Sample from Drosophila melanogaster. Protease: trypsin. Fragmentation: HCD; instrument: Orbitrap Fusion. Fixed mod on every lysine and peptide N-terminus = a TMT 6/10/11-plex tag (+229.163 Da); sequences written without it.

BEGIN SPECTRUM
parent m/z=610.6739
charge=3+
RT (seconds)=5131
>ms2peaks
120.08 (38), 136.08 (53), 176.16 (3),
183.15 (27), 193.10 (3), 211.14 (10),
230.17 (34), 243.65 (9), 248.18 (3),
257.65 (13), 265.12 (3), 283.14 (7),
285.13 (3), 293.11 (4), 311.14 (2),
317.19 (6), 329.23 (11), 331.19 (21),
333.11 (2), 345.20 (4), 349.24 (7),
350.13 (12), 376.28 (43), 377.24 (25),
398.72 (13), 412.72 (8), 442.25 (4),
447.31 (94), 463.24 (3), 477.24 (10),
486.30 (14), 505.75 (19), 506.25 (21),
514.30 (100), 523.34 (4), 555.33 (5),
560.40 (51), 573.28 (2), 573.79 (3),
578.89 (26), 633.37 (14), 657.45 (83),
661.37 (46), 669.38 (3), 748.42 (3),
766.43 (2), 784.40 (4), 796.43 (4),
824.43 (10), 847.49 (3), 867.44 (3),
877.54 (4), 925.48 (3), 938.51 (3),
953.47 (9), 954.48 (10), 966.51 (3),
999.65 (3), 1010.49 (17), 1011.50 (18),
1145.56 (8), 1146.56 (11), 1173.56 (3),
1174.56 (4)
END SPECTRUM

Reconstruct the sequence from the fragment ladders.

The 3+ precursor at m/z 610.6739 corresponds to a neutral mass of 1829.000 Da.

y ions read from the C-terminal end; the starting point is water plus a proton (19.018):
y1 376.28: +357.26 = K(+229.16)
y2 447.31: +71.03 = A
y3 560.40: +113.09 = L/I
y4 657.45: +97.05 = P
y6 877.54: +220.09 = perhaps G + Y (order unknown)
Remainder from the last y ion to MH+: 952.47 = a gap (residues unknown)

b ions read from the N-terminal end; the starting point is a proton (1.007):
b1 377.24: +376.23 = F with the terminal +229.16
b2 514.30: +137.06 = H
b3 661.37: +147.07 = F
b4 824.43: +163.06 = Y
b5 953.47: +129.04 = E
b6 1010.49: +57.02 = G
b7 1173.56: +163.07 = Y

The matching peptide is FHFYEGYPLAK; 1828.992 Da is its calculated mass. Caveat: nothing in these steps tells L from I.

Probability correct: 99%
Interpreted peaks:
514.30,b2
447.31,y2
657.45,y4
136.08,immonium Y
560.40,y3
661.37,b3
376.28,y1
120.08,immonium F
230.17,cleaved tag
183.15,int. PL-CO
377.24,b1
331.19,b3²⁺
506.25,b6²⁺+i
505.75,b6²⁺
1011.50,b6+i
1010.49,b6
633.37,a3
486.30,a2
257.65,b2²⁺
350.13,int. YEG
1146.56,a7+i
329.23,y4²⁺
477.24,b5²⁺
211.14,int. PL
824.43,b4
954.48,b5+i
953.47,b5
1145.56,a7
412.72,b4²⁺
349.24,a1
283.14,int. FY-CO
796.43,a4
877.54,y6
293.11,int. YE
285.13,int. HF
925.48,a5
265.12,int. YE-CO
1173.56,b7
311.14,int. FY